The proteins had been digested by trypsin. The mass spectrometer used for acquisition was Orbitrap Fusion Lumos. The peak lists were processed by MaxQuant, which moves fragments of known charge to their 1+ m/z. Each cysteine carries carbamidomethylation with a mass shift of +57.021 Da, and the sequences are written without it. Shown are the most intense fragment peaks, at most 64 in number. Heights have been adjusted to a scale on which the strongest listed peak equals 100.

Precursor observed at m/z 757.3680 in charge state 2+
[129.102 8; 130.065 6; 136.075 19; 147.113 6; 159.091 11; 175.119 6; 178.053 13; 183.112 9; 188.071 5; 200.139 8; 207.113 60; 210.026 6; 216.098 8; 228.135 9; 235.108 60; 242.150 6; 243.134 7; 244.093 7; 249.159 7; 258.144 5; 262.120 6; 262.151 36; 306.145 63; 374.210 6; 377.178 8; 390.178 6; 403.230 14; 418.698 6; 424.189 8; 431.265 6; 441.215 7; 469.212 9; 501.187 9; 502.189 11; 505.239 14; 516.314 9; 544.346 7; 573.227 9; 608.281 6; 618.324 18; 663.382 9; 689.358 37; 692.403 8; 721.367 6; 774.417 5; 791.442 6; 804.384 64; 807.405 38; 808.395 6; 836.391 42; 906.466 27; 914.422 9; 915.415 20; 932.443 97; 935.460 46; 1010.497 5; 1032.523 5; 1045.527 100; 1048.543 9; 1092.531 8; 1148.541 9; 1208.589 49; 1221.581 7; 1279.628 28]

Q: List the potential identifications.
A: {"SFAYLQDALQDSR": "firm, 99%"}

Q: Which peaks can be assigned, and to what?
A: 136.075 -> Y immonium, 175.119 -> y1, 207.113 -> a2, 216.098 -> internal QD-CO, 235.108 -> b2, 242.150 -> internal LQ, 244.093 -> internal QD, 262.151 -> y2, 306.145 -> b3, 377.178 -> y3, 441.215 -> a4, 469.212 -> b4, 505.239 -> y4, 618.324 -> y5, 689.358 -> y6, 804.384 -> y7, 915.415 -> y8-NH3, 932.443 -> y8, 1045.527 -> y9, 1208.589 -> y10, 1279.628 -> y11

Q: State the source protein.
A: E3 ubiquitin-protein ligase TRIM71 (Trim71, Q1PSW8), residues 297 to 309.